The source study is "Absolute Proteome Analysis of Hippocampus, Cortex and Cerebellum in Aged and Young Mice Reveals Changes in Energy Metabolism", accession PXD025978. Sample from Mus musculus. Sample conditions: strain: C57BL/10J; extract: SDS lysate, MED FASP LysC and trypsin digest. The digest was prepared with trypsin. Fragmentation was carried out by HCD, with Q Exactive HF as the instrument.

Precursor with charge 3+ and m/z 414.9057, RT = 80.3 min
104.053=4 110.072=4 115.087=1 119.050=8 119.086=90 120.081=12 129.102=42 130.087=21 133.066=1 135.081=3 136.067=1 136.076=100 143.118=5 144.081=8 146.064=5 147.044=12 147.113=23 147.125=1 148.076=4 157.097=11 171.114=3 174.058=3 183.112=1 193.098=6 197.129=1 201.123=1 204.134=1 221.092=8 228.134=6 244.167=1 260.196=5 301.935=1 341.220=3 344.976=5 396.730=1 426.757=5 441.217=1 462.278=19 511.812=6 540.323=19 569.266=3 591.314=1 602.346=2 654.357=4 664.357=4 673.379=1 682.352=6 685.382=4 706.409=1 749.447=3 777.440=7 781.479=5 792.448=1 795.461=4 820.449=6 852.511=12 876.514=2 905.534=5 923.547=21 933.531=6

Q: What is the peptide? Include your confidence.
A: YGVAAFRAFLK
Probability: 99%

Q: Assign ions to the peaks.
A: 120.081 -> imm F; 129.102 -> y1-18; 130.087 -> y1-17; 136.076 -> imm Y; 143.118 -> internal VA-28; 147.113 -> y1; 157.097 -> internal GV; 171.114 -> internal VA; 193.098 -> a2; 204.134 -> y3^2+; 221.092 -> b2; 228.134 -> internal GVA; 260.196 -> y2; 426.757 -> y7^2+; 462.278 -> y8^2+; 511.812 -> y9^2+; 540.323 -> y10^2+; 781.479 -> y6; 852.511 -> y7; 923.547 -> y8